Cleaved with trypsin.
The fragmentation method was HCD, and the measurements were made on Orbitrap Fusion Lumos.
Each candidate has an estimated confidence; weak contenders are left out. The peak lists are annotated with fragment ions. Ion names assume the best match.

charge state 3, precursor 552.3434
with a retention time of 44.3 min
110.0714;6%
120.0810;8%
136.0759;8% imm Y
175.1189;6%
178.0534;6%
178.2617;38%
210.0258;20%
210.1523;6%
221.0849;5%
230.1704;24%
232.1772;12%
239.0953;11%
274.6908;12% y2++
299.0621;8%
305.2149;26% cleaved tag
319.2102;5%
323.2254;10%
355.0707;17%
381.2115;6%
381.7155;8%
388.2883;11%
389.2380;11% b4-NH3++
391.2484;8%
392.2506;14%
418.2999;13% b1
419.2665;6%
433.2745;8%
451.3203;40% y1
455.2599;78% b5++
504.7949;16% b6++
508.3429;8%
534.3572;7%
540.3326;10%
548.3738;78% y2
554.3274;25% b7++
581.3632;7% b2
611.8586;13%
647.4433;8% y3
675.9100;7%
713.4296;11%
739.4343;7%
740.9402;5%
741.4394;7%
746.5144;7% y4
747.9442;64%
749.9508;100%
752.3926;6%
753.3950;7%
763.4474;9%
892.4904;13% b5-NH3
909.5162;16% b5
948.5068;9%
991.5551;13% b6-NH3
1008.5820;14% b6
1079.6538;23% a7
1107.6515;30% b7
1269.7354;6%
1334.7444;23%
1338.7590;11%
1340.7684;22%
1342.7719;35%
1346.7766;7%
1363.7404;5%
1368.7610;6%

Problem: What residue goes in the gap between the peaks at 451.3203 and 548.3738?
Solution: For a gap of 97.0535, the match is proline (P), with residue mass 97.0528.

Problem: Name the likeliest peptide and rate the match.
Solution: [+304.2071]-LYRGDVVPK[+304.2071]
ID confidence: firm
Alternatives: nothing close

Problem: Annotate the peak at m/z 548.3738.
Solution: The peak at m/z 548.3738 is y2: the last 2 residues (PK), charge 1+.